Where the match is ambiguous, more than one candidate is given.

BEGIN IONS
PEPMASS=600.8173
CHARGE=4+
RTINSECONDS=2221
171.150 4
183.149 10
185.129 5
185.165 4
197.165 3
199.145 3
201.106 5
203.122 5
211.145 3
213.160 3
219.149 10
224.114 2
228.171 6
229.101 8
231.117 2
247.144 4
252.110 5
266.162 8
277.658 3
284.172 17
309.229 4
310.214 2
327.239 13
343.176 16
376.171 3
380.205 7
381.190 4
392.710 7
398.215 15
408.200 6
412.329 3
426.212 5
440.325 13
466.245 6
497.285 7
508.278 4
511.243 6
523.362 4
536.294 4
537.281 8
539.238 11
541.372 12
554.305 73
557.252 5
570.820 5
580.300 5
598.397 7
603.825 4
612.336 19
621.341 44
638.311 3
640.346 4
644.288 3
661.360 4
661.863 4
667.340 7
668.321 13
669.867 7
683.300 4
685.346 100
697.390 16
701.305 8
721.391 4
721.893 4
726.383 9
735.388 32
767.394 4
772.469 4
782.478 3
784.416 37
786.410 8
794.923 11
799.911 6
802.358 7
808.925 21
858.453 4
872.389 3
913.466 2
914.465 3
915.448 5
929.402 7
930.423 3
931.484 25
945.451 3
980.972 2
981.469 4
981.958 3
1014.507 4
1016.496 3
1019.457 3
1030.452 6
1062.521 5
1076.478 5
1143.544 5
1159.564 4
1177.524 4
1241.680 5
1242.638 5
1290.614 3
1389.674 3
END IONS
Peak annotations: 171.150 (internal-VV-CO), 185.165 (internal-VL-CO), 199.145 (internal-VV), 201.106 (internal-PM-CO), 203.122 (internal-VM-CO), 211.145 (b2-NH3), 213.160 (internal-VL), 219.149 (internal-FV-CO), 224.114 (internal-NH-CO), 228.171 (b2), 229.101 (internal-PM), 231.117 (internal-VM), 247.144 (internal-FV), 252.110 (internal-NH), 266.162 (y2-H2O), 277.658 (y5^2), 284.172 (y2), 309.229 (b3-H2O), 310.214 (b3-NH3), 327.239 (b3), 343.176 (y6^2), 376.171 (internal-PMF), 380.205 (y3-H2O), 381.190 (y3-NH3), 392.710 (y7^2), 398.215 (y3), 408.200 (internal-GVNH), 412.329 (a4), 440.325 (b4), 466.245 (y8^2), 497.285 (y4), 523.362 (b5-H2O), 537.281 (y5-NH3), 541.372 (b5), 554.305 (y5), 570.820 (b11^2), 598.397 (b6), 612.336 (b12-H2O^2), 621.341 (b12^2), 644.288 (internal-PSKDDT), 661.360 (b13-NH3^2), 661.863 (b13-NH3^2 M+1), 668.321 (y6-NH3), 669.867 (b13^2), 685.346 (y6), 726.383 (b14-H2O^2), 735.388 (b14^2), 767.394 (y7-NH3), 782.478 (b8), 784.416 (y7), 799.911 (b15-H2O^2), 808.925 (b15^2), 858.453 (b16^2), 914.465 (y8-NH3), 931.484 (y8), 980.972 (y18^2), 1062.521 (y9), 1241.680 (b12)
Candidate sequences:
  KVVLTGPSKDDTPMFVMGVNHK - 99%
Modifications: none
Molecular formula: C106H174N28O31S2
Precursor error: +2.5 ppm
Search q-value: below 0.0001
Source protein: Glyceraldehyde-3-phosphate dehydrogenase (gapA, A0A6L9JG18)
Residues: 116-137
Species: Photorhabdus laumondii
Neutral mass: 2399.240 Da
Order not fixed by the main ion series: K1-V2, P7-S8, K9-D11, H21-K22

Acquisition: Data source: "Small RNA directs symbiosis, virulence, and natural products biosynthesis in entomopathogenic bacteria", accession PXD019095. The sample is from Photorhabdus laumondii. The proteins were cleaved with trypsin. The instrument in this experiment was Q Exactive.